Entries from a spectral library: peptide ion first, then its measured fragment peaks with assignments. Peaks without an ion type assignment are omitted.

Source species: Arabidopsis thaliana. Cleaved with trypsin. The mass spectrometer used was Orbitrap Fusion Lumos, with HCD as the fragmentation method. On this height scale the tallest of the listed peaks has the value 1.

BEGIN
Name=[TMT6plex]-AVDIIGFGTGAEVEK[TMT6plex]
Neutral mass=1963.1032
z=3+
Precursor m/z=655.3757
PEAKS
1) [798.4948,1.000] = b6
2) [505.3197,0.787] = y2
3) [376.2768,0.753] = y1
4) [628.3885,0.610] = b4
5) [741.4727,0.570] = b5
6) [604.3885,0.511] = y3
7) [120.0809,0.487] = imm(F)
8) [515.3041,0.461] = b3
9) [733.4318,0.461] = y4
10) [610.3785,0.319] = b4-18
11) [230.1704,0.278] = cleaved tag
12) [945.5616,0.260] = b7
13) [861.4903,0.240] = y6
14) [804.4685,0.152] = y5
15) [1002.5793,0.140] = b8
16) [1019.5580,0.139] = y8
17) [301.2081,0.105] = b1
18) [205.0973,0.092] = internal GF
19) [487.3097,0.089] = a3
20) [715.4185,0.080] = y4-18
21) [177.1026,0.069] = internal GF-28
END
Confidence: 0.99

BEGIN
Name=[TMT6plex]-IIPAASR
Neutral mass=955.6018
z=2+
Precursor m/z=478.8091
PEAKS
1) [456.3394,1.000] = b2
2) [230.1706,0.751] = cleaved tag
3) [343.2551,0.708] = b1
4) [501.2789,0.654] = y5
5) [175.1192,0.591] = y1
6) [624.4292,0.526] = b4
7) [614.3632,0.444] = y6
8) [315.2600,0.399] = a1
9) [695.4667,0.356] = b5
10) [469.8040,0.314] = p-18^2
11) [484.2527,0.264] = y5-17
12) [158.0927,0.217] = y1-17
13) [245.1249,0.214] = y2-17
14) [240.1347,0.131] = internal PAA
15) [667.4706,0.112] = a5
16) [316.1621,0.087] = y3-17
17) [596.4346,0.080] = a4
18) [428.3442,0.077] = a2
19) [169.0974,0.066] = internal PA
20) [597.3367,0.059] = y6-17
21) [327.1673,0.053] = internal PAAS
22) [112.0872,0.050] = imm(R-17)
23) [333.1889,0.050] = y3
24) [262.1514,0.040] = y2
25) [483.2690,0.038] = y5-18
26) [596.3548,0.029] = y6-18
27) [404.2254,0.029] = y4
28) [387.2001,0.028] = y4-17
29) [251.1435,0.027] = y5^2
30) [282.1811,0.026] = internal IPA
END
Confidence: 0.99

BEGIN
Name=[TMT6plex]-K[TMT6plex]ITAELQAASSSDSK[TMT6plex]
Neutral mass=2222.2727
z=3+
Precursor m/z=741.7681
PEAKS
1) [621.8961,1.000] = b7^2
2) [501.3247,0.778] = b5^2
3) [657.4145,0.582] = b8^2
4) [557.8667,0.537] = b6^2
5) [839.4320,0.535] = y6
6) [910.4691,0.381] = y7
7) [463.3087,0.378] = y2
8) [752.4002,0.327] = y5
9) [981.5060,0.316] = y8
10) [230.1705,0.264] = cleaved tag
11) [692.9332,0.262] = b9^2
12) [665.3679,0.255] = y4
13) [376.2766,0.222] = y1
14) [1001.6402,0.186] = b5
15) [578.3359,0.155] = y3
16) [736.0933,0.153] = p-17^3
17) [1114.7230,0.153] = b6
18) [1109.5643,0.101] = y9
19) [401.2844,0.078] = b3^2
20) [436.8035,0.078] = b4^2
21) [1242.7823,0.068] = b7
22) [727.4448,0.062] = b10-18^2
23) [1092.5413,0.061] = y9-17
24) [587.4300,0.054] = b1
25) [821.4210,0.048] = y6-18
26) [648.9022,0.046] = b8-17^2
27) [973.6428,0.044] = a5
28) [700.5134,0.043] = b2
29) [1222.6467,0.041] = y10
30) [350.7611,0.039] = b2^2
31) [735.7657,0.038] = p-18^3
32) [872.5992,0.038] = b4
END
Confidence: 0.99

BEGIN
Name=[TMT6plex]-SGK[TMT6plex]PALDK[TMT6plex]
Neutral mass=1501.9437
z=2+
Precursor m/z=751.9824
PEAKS
1) [230.1704,1.000] = cleaved tag
2) [376.2766,0.926] = y1
3) [772.4783,0.728] = y5
4) [1127.6833,0.678] = b7
5) [731.4829,0.636] = b3
6) [703.4882,0.294] = a3
7) [564.3461,0.264] = b7^2
8) [742.9765,0.172] = p-18^2
9) [593.8835,0.126] = y7^2
10) [899.5734,0.115] = b5
11) [491.3035,0.110] = y2
12) [1012.6553,0.100] = b6
13) [1186.7529,0.083] = y7
14) [604.3884,0.081] = y3
15) [317.2026,0.078] = b1
16) [984.6625,0.062] = a6
17) [871.5791,0.044] = a5
18) [506.8326,0.036] = b6^2
19) [565.3729,0.035] = y6^2
20) [289.2084,0.033] = a1
21) [450.2893,0.031] = b5^2
END
Confidence: 0.99

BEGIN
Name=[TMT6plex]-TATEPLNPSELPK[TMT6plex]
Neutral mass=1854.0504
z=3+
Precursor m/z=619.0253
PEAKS
1) [473.3294,1.000] = y2
2) [632.3463,0.648] = b4
3) [956.5256,0.363] = b7
4) [376.2766,0.256] = y1
5) [842.4825,0.252] = b6
6) [230.1705,0.240] = cleaved tag
7) [899.5403,0.161] = y6
8) [586.4138,0.132] = y3
9) [814.4852,0.116] = a6
10) [296.1247,0.115] = internal PSE-18
11) [314.1353,0.113] = internal PSE
12) [325.1876,0.104] = internal PLN
13) [715.4562,0.099] = y4
14) [802.4885,0.078] = y5
15) [503.3037,0.074] = b3
16) [237.1681,0.065] = y2^2
17) [604.3519,0.063] = a4
18) [729.3984,0.063] = b5
19) [928.5314,0.063] = a7
20) [427.2191,0.052] = internal PSEL
21) [402.2562,0.052] = b2
22) [450.2747,0.046] = y6^2
END
Confidence: 0.99